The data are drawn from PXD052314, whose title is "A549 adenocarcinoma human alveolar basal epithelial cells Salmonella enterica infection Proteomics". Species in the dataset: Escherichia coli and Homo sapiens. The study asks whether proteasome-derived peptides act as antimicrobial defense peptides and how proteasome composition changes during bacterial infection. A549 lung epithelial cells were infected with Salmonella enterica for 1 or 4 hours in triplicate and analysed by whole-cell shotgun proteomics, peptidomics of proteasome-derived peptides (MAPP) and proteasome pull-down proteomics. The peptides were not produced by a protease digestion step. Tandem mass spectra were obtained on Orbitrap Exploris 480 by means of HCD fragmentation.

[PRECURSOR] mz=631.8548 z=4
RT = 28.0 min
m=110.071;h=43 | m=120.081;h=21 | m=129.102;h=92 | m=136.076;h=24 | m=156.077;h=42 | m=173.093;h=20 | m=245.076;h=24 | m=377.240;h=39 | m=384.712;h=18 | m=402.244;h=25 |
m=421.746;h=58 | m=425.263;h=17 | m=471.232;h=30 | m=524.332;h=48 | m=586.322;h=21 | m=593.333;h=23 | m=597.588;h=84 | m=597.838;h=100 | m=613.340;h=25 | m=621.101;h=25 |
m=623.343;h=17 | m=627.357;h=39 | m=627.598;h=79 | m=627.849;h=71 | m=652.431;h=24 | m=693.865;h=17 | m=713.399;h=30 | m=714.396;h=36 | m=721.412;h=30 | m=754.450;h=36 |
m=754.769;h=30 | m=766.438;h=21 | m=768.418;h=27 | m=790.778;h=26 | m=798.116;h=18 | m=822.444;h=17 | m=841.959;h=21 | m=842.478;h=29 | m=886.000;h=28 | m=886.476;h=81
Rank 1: TTRRIVDGKVVSETNDTKVLRH
P(correct): 0.90
Molecular formula: C106H186N36O35 | Monoisotopic mass: 2523.3881 Da | Error: +0.8 ppm | Explained intensity: 43% | Bond coverage: 7 of 21 | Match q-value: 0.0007 | Protein's organism: Homo sapiens | Stretches of unproven order: T1-D7, G8-E13, T14-D16, L20-R21
Matched peaks: 110.071 [immonium H], 156.077 [y1], 377.240 [y6^2], 421.746 [b7^2], 425.263 [y3], 524.332 [y4], 627.357 [parent-H2O^4], 627.598 [parent-NH3^4], 627.849 [parent-NH3^4 13C], 652.431 [y5], 721.412 [b13^2], 841.959 [y15^2], 842.478 [b7], 886.476 [b16^2]